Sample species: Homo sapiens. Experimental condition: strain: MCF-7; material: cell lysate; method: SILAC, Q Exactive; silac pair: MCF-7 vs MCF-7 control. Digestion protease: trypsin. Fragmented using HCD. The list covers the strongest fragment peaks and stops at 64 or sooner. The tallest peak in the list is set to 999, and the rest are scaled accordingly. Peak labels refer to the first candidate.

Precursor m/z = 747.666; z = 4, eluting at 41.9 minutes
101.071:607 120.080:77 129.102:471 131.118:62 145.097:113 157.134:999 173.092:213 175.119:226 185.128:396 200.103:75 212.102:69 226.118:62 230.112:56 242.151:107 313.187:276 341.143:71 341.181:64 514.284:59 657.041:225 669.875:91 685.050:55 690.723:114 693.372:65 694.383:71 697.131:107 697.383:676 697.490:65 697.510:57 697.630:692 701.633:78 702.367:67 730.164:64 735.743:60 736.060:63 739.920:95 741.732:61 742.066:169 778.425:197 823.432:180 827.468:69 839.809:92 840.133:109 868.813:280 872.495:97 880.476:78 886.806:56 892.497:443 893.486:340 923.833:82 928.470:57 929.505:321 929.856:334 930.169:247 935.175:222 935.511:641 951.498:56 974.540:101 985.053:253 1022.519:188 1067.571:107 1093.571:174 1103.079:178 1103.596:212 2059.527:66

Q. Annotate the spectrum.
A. 175.119 y1+ +R, 694.383 y5+, 823.432 y6+ +E, 951.498 y7+ +Q, 1022.519 y8+ +A, 1093.571 y9+ +A, 974.540 y17++, 1067.571 y18++ +W, 1103.079 y19++ +A, 735.743 y19+++, 778.425 y20+++ +K, 839.809 y22+++ +AL, 868.813 y23+++ +S, 892.497 y24+++ +A, 935.175 y25+++ +Q, 701.633 y25++++, 185.128 b2+ +AL, 313.187 b3+ +Q, 827.468 b16++, 157.134 a2+, 212.102 int(ASA-H2O), 230.112 int(ASA), 101.071 immonium Q, 935.511 y25+++ M+1

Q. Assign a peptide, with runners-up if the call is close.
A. ALQASALKAWGGKKENLKAAQEEYVKR - 99%